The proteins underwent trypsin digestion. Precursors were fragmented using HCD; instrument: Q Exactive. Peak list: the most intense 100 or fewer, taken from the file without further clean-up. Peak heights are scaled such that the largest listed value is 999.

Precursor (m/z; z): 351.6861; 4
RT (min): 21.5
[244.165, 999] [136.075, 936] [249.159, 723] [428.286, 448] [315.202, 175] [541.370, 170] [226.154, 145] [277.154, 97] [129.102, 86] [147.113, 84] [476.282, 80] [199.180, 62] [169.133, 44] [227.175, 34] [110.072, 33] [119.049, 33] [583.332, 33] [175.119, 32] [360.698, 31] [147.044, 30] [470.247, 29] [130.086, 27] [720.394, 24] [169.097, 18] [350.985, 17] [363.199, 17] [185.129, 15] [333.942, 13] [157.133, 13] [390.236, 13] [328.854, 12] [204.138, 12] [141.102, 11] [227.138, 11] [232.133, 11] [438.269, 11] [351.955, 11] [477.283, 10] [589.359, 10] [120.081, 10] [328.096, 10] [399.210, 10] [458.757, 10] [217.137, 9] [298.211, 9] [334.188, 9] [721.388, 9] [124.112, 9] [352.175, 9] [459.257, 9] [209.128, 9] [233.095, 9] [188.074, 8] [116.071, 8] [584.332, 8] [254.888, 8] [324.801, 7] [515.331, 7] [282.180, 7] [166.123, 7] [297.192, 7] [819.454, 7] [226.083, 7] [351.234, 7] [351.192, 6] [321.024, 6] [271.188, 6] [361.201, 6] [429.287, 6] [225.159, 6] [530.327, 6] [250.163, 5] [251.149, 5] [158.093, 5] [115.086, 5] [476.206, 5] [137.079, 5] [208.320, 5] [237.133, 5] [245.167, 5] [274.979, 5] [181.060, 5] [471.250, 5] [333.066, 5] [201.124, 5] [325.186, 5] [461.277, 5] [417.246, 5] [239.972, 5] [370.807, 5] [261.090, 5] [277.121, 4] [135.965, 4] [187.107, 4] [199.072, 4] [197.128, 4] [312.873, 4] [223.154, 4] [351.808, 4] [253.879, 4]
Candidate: LMENPVHLASHR, strong, 90%
Modifications: none; Mass error: +1.0 ppm; Share of listed intensity explained: 5%; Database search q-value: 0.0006; Order taken from the database: L1-N4, S10-H11
Marked peaks:
- 175.119: y1
- 399.210: y3
- 470.247: y4
- 583.332: y5
- 720.394: y6
- 360.698: y6²⁺
- 819.454: y7
- 458.757: y8²⁺
- 158.093: y1-NH3
- 217.137: a2
- 110.072: immonium H
- 361.201: y6²⁺ iso1
- 459.257: y8²⁺ iso1
- 471.250: y4 iso1
- 584.332: y5 iso1